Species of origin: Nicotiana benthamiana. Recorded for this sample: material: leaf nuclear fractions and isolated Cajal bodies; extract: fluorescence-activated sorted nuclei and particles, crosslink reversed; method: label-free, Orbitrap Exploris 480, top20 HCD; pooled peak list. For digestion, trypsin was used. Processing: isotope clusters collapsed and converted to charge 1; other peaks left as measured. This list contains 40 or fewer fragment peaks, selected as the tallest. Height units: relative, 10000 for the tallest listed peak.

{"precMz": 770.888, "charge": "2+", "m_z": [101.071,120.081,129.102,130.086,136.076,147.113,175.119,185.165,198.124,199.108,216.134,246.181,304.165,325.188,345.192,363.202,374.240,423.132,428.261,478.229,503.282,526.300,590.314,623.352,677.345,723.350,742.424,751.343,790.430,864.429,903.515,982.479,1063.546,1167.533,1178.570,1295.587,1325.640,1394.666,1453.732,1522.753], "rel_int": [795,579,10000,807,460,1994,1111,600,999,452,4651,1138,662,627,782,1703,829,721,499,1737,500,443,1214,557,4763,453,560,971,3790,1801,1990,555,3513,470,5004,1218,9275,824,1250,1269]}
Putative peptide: SKFDC[+57.0215]LLSSEQVK [high, 99%]
Theoretical neutral mass: 1539.7603 Da | Residues whose order the peaks leave open: none
Marked peaks: Q immonium = 101.071, F immonium = 120.081, y1-H2O = 129.102, y1-NH3 = 130.086, y1 = 147.113, b2-H2O = 198.124, b2-NH3 = 199.108, b2 = 216.134, y2 = 246.181, b3-H2O = 345.192, b3 = 363.202, y3 = 374.240, int FDC[+57.0215] = 423.132, b4 = 478.229, y4 = 503.282, y5 = 590.314, y6 = 677.345, a6 = 723.350, b6 = 751.343, y7 = 790.430, b7 = 864.429, y8 = 903.515, y9 = 1063.546, b10 = 1167.533, y10 = 1178.570, b11 = 1295.587, y11 = 1325.640, b12 = 1394.666, y12 = 1453.732